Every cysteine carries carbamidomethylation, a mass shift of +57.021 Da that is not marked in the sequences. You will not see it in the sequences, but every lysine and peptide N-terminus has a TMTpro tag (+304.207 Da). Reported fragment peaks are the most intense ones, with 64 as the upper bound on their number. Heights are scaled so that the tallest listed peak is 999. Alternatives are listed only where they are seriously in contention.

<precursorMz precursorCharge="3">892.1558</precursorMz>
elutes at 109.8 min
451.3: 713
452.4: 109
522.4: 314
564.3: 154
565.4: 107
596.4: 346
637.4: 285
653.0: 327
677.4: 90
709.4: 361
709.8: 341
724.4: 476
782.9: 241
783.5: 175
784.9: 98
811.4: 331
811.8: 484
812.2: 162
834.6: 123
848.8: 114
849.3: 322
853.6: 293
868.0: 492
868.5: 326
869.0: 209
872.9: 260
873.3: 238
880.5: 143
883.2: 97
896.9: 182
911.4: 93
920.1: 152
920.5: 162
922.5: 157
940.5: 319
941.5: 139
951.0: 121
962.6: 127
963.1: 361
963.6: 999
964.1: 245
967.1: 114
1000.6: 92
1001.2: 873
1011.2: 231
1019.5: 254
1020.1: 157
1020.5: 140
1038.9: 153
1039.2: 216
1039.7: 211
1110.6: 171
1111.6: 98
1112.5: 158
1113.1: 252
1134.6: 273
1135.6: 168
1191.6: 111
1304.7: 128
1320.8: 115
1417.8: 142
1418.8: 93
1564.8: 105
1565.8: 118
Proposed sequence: GPYDVANLGLLFGLSESDAK
Conf.: 0.99
Next best: none found
Modified residues: only the fixed ones
Theoretical neutral mass: 2673.4511 Da
Precursor error: -2.1 ppm
Backbone bonds with an ion: 13 of 19
Organism: Homo sapiens
Measured neutral mass: 2673.446 Da
Order not fixed by the main ion series: G1-V5, A6-L8
Explained peaks:
451.3  y1 +K
522.4  y2 +A
637.4  y3 +D
724.4  y4 +S
853.6  y5 +E
940.5  y6 +S
1110.6  y8 +GL
920.5  y15(2+)
1134.6  b8
1191.6  b9 +G
596.4  b9(2+)
1304.7  b10 +L
653.0  b10(2+)
1417.8  b11 +L
709.4  b11(2+)
1564.8  b12 +F
782.9  b12(2+)
811.8  b13(2+) +G
868.0  b14(2+) +L
1019.5  b17(2+) +SES
1112.5  b19(2+) +DA
922.5  y6-H2O
967.1  b16-H2O(2+)
452.4  y1 iso1
941.5  y6 iso1
1111.6  y8 iso1
1135.6  b8 iso1
1418.8  b11 iso1
1565.8  b12 iso1

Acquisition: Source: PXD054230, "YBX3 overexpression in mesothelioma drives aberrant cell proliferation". The material is from Homo sapiens. Experimental condition: material: cultured cells; mixed conditions: mesothelioma patient-derived cell lines 7T, 8T, 13T and healthy primary control cells. The protein sample was treated with trypsin for digestion. Mass spectrometer Orbitrap Fusion Lumos, fragmentation CID. MS2 resolution: low (0.5 m/z tolerance).